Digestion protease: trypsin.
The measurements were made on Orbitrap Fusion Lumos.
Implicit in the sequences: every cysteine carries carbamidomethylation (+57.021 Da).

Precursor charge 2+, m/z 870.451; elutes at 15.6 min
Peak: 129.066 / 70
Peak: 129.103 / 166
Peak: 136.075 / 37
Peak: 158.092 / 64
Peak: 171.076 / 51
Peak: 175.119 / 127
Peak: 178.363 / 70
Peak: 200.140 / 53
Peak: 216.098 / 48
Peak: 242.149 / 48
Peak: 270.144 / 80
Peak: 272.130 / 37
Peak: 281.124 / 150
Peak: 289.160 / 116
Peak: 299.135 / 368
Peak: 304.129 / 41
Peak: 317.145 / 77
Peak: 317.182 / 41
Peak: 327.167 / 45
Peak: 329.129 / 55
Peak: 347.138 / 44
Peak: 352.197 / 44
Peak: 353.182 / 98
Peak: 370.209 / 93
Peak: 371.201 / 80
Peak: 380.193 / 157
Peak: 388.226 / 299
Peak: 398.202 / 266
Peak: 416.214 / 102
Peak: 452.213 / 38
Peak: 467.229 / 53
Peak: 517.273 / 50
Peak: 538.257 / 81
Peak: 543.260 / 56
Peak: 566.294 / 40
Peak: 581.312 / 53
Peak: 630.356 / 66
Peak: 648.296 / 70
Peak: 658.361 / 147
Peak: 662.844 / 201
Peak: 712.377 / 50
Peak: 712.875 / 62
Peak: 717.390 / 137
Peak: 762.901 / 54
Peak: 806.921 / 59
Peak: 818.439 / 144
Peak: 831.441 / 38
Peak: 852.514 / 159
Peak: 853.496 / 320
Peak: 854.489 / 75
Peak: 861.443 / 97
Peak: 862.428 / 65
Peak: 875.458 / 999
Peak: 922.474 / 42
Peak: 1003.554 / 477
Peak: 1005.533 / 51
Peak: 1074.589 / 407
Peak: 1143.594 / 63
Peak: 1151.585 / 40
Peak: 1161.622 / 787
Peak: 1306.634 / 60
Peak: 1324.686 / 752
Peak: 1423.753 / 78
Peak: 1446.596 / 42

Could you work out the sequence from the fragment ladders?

Precursor at m/z 870.451 and 2+, hence neutral mass 1738.887 Da.

y series, C-terminal residue first, counted from water plus a proton (19.018):
y1 175.119: +156.101 = R
y(n) 289.160: +114.041 = a gap consistent with N, or G + G
y(n) 388.226: +99.066 = V
y(n) 517.273: +129.047 = E
y(n) 630.356: +113.083 = L/I
y(n) 717.390: +87.034 = S
y(n) 818.439: +101.049 = T
y(n) 875.458: +57.019 = G
y(n) 1003.554: +128.096 = K
y(n) 1074.589: +71.035 = A
y(n) 1161.622: +87.033 = S
y(n) 1324.686: +163.064 = Y
y(n) 1423.753: +99.067 = V
From the last y ion to the whole peptide (MH+): 316.14 = maybe C(+57.02) + R; order not shown

b series read N-terminus first; origin at a proton (1.007):
b(n) 129.066: +128.059 = maybe Q, or A + G; order not shown
b(n) 216.098: +87.032 = S
b(n) 317.145: +101.047 = T
b(n) 416.214: +99.069 = V

Combined: {128.059}STVYSAKGTSLEV{114.041}R. These steps give only the mass of each gap. Leu and Ile weigh the same, so both are written L.

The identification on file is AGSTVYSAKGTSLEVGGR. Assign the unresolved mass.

The gap of 128.059 is AG, calculated 128.059.
The gap of 114.041 is GG, calculated 114.043.
Calculated mass 1738.885 Da; observed 1738.887 Da.

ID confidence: very strong
Labelled peaks:
129.066,b2
136.075,immonium Y
158.092,y1-NH3
175.119,y1
200.140,int(AK)
216.098,b3
289.160,y3
299.135,b4-H2O
317.145,b4
371.201,y4-NH3
388.226,y4
398.202,b5-H2O
416.214,b5
517.273,y5
581.312,y12++
630.356,y6
648.296,b7-H2O
662.844,y13++
712.377,y14++
712.875,y14++ isotope
717.390,y7
762.901,y15++
818.439,y8
861.443,precursor-H2O++
875.458,y9
1003.554,y10
1074.589,y11
1161.622,y12
1324.686,y13
1423.753,y14